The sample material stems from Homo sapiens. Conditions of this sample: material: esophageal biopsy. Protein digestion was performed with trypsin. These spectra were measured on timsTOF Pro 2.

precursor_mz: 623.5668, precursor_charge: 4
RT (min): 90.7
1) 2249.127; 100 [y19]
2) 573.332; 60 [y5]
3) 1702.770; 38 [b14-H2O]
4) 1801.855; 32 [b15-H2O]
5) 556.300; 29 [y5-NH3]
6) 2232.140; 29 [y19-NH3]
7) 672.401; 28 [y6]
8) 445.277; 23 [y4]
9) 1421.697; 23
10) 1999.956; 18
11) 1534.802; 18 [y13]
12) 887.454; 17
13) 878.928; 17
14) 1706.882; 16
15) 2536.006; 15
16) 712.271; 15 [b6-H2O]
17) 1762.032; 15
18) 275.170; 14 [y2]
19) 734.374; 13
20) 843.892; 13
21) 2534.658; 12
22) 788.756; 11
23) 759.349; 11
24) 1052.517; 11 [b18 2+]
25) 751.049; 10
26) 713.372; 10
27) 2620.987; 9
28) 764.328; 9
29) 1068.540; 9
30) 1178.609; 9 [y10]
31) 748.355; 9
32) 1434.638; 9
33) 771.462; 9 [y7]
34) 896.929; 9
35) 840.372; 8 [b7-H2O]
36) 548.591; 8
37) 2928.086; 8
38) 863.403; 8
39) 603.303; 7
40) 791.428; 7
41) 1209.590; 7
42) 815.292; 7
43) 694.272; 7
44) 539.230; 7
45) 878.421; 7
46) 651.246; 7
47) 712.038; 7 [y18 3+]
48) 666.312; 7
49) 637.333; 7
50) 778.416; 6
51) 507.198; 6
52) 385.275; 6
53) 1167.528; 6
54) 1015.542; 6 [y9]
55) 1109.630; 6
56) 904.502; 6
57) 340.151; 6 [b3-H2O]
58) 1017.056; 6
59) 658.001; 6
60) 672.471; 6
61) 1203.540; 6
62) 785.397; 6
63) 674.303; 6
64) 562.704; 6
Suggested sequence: ELDDQEKVLDKYEDVVQGLQK (99%)
PTMs: none
Precursor error: -4.4 ppm
Cleavages seen: 11 of 20
Neutral mass: 2490.238 Da
Order not shown by the fragments: E1-L2, D4-V8, L9-K11, E13-D14, Q20-K21